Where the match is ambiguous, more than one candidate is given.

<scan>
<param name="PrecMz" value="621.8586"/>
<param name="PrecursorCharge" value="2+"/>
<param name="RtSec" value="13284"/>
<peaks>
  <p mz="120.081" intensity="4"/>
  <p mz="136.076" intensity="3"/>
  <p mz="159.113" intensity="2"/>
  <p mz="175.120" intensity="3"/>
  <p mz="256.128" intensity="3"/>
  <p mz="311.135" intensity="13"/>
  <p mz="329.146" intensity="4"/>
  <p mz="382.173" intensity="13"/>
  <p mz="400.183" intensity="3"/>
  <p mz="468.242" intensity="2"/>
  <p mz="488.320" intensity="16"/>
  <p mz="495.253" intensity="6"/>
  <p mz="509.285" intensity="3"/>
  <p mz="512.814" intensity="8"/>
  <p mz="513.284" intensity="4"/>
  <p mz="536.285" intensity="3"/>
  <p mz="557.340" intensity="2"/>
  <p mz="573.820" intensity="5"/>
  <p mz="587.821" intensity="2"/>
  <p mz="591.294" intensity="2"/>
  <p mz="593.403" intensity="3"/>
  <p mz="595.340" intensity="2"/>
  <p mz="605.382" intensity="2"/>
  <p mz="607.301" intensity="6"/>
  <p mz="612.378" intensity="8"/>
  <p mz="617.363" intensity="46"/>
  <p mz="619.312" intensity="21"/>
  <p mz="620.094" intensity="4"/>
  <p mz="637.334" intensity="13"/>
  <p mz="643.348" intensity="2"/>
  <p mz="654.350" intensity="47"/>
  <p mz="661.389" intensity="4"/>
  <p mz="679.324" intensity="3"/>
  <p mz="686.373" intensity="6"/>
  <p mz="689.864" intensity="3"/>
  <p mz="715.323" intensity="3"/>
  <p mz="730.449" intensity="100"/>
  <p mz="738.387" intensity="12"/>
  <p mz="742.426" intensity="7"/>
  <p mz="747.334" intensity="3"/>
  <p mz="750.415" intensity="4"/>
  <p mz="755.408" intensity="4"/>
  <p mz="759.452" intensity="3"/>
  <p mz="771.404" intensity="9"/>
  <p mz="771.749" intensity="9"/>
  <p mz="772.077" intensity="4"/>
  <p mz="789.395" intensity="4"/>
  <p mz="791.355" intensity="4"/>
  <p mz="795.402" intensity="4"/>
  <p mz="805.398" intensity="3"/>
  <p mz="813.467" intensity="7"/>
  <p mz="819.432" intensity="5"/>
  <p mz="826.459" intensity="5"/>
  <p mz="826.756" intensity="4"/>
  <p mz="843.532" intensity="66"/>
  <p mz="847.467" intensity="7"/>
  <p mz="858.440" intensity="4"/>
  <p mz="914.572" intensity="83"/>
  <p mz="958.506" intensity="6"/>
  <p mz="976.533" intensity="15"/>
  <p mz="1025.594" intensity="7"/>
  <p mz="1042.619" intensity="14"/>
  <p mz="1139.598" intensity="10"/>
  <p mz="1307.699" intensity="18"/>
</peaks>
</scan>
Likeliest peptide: EAQALLESLLR
How sure: 0.99
PTMs: none; Formula: C54H95N15O18; Calculated monoisotopic mass: 1241.6980 Da; Mass error: +3.8 ppm; Matched intensity: 55%; Cleavages seen: 8 of 10; Protein: TPR domain-containing protein (BN1205_079020, B6KAM8); Residues: 599-609; Taxon: Toxoplasma gondii; Order taken from the database: S8-L10
Ions assigned:
y1: 175.120
y4: 488.320
y5: 617.363
y6: 730.449
y7: 843.532
y8: 914.572
y9: 1042.619
y10++: 557.340
b3: 329.146
b4: 400.183
y9-NH3: 1025.594
y9-H2O++: 512.814
b3-H2O: 311.135
b4-H2O: 382.173
b5-H2O: 495.253

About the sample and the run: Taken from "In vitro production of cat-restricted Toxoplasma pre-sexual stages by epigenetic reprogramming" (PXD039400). The study's record names Homo sapiens and Toxoplasma gondii RH. The sample: strain: RH AP2XII-1 mAID / AP2XI-2 mAID; material: infected human foreskin fibroblast cells; genotype: AP2XII-1 and AP2XI-2 conditional double knockdown (auxin-inducible degron); treatment: indole-3-acetic acid (AP2 depletion); time: 48 h; medium: DMEM with 10% fetal bovine serum. Peptides were produced with trypsin as the protease. MS instrument: Q Exactive HF.